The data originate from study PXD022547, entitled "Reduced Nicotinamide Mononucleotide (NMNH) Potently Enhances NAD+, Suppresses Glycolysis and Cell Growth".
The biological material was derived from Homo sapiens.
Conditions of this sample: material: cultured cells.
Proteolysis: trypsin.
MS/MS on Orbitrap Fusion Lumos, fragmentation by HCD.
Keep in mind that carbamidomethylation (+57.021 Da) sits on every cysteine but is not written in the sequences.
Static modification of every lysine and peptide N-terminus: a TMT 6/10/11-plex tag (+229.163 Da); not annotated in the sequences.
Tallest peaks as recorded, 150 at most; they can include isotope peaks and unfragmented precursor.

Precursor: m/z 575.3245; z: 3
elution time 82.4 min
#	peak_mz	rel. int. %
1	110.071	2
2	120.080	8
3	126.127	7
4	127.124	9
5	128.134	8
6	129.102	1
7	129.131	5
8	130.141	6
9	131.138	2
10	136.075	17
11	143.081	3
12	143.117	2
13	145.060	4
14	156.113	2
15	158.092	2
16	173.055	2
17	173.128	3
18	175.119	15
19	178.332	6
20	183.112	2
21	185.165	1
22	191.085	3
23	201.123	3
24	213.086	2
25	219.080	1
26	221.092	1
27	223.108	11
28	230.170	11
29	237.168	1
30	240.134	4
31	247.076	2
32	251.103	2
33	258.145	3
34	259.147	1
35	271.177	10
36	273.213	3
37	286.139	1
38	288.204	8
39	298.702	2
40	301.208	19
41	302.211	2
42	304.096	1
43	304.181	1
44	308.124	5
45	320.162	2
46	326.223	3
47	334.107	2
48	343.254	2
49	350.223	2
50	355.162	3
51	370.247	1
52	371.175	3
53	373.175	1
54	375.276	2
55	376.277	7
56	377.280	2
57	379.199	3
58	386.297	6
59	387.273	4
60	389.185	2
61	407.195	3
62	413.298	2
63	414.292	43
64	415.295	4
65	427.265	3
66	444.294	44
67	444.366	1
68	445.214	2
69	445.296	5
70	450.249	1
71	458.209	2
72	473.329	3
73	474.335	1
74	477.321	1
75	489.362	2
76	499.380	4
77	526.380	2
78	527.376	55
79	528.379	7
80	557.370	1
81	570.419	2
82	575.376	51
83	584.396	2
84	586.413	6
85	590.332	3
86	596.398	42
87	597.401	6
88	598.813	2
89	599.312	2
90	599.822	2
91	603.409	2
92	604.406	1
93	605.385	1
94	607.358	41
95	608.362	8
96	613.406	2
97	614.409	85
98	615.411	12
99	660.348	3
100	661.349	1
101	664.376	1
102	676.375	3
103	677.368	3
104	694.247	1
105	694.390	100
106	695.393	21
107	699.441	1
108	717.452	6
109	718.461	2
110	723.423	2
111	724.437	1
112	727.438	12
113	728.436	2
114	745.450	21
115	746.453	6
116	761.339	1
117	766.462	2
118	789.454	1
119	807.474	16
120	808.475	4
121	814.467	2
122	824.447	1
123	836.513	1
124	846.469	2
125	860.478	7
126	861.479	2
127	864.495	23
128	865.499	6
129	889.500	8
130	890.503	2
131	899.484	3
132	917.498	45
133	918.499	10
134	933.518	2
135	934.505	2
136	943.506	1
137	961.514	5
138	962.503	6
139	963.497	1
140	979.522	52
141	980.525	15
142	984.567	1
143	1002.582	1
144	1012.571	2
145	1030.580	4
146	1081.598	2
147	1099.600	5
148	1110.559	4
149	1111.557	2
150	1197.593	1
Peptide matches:
#1 AILSMN(+0.98)GLSYGVIR, 99%
Molecular formula: C74[13C]4H131N18[15N]O22S
Error: -1.4 ppm
Bonds covered: 13 of 13
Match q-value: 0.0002
Taxon: Homo sapiens
Measured neutral mass: 1722.952 Da
What each peak is: 175.119 y1+; 288.204 y2+; 387.273 y3+; 444.294 y4+; 607.358 y5+; 304.181 y5++; 694.390 y6+; 807.474 y7+; 864.495 y8+; 979.522 y9+; 1110.559 y10+; 1197.593 y11+; 301.208 b1+; 414.292 b2+; 527.376 b3+; 614.409 b4+; 745.450 b5+; 860.478 b6+; 917.498 b7+; 1030.580 b8+; 158.092 y1-NH3+; 271.177 y2-NH3+; 370.247 y3-NH3+; 427.265 y4-NH3+; 590.332 y5-NH3+; 676.375 y6-H2O+; 677.368 y6-NH3+; 961.514 y9-H2O+; 962.503 y9-NH3+; 596.398 b4-H2O+; 727.438 b5-H2O+; 899.484 b7-H2O+; 1012.571 b8-H2O+; 1099.600 b9-H2O+; 273.213 a1+; 386.297 a2+; 499.380 a3+; 586.413 a4+; 717.452 a5+; 889.500 a7+; 1002.582 a8+; 145.060 int. N(+0.98)G-CO; 173.055 int. N(+0.98)G; 173.128 int. LS-CO; 183.112 int. LS-H2O; 191.085 int. SM-CO; 201.123 int. LS; 219.080 int. SM; 221.092 int. YG; 223.108 int. SY-CO; 240.134 int. GLS-H2O; 247.076 int. MN(+0.98); 251.103 int. SY; 258.145 int. GLS; 286.139 int. N(+0.98)GL; 304.096 int. MN(+0.98)G; 308.124 int. SYG; 320.162 int. YGV; 334.107 int. SMN(+0.98); 373.175 int. N(+0.98)GLS; 407.195 int. SYGV; 136.075 imm. Y; 230.170 intact tag; 126.127 reporter ion; 127.124 reporter ion; 128.134 reporter ion; 129.131 reporter ion; 130.141 reporter ion; 131.138 reporter ion; 259.147 int. GLS isotope; 302.211 b1+ isotope; 415.295 b2+ isotope; 445.296 y4+ isotope; 528.379 b3+ isotope; 597.401 b4-H2O+ isotope; 608.362 y5+ isotope; 615.411 b4+ isotope; 695.393 y6+ isotope; 718.461 a5+ isotope; 728.436 b5-H2O+ isotope; 746.453 b5+ isotope; 808.475 y7+ isotope; 861.479 b6+ isotope; 865.499 y8+ isotope; 890.503 a7+ isotope; 918.499 b7+ isotope; 980.525 y9+ isotope; 1111.557 y10+ isotope